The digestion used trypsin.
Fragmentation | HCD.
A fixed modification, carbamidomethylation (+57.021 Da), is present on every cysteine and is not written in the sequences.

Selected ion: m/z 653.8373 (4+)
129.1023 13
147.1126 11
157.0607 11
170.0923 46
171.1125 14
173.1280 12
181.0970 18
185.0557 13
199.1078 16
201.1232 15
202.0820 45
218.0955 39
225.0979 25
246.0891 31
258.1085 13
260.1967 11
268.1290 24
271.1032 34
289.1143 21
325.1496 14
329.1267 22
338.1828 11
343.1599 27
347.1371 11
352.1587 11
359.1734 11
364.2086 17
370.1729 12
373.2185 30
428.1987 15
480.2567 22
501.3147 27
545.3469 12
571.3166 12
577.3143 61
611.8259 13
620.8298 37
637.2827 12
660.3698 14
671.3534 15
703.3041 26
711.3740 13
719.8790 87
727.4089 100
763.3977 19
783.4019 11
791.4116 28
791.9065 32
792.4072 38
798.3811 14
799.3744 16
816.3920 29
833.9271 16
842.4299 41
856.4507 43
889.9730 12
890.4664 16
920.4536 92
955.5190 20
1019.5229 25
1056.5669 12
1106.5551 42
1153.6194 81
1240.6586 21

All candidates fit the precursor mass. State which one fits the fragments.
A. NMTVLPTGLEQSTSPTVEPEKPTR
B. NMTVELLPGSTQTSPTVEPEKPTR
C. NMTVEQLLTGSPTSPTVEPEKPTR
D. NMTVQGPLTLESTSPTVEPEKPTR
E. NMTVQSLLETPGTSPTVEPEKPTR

It is C, NMTVEQLLTGSPTSPTVEPEKPTR.

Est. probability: 0.99
Fragment annotation:
- y6, 727.41
- y13^2, 719.88
- y10, 1153.62
- y10^2, 577.31
- y7, 856.45
- y16^2, 842.43
- a2, 218.10
- y15^2 isotope, 792.41
- y11^2, 620.83
- y15^2, 791.91
- b2, 246.09
- y3, 373.22
- b7, 816.39
- y4, 501.31
- internal TGSP, 343.16
- b6, 703.30
- y13^3, 480.26
- b3-H2O, 329.13
- y11, 1240.66
- y8, 955.52
- y14^2, 763.40
- internal PT-H2O, 181.10
- y6^2, 364.21
- y17-NH3^2, 890.47
- internal PT, 199.11
- internal TV, 201.12
- b4-H2O, 428.20
- y12^2, 671.35
- internal PT-CO, 171.11
- b7-H2O, 798.38
- internal EQ, 258.11
- y11-H2O^2, 611.83
- y9, 1056.57
- internal TV-CO, 173.13
- y17-H2O^2, 889.97
- b3, 347.14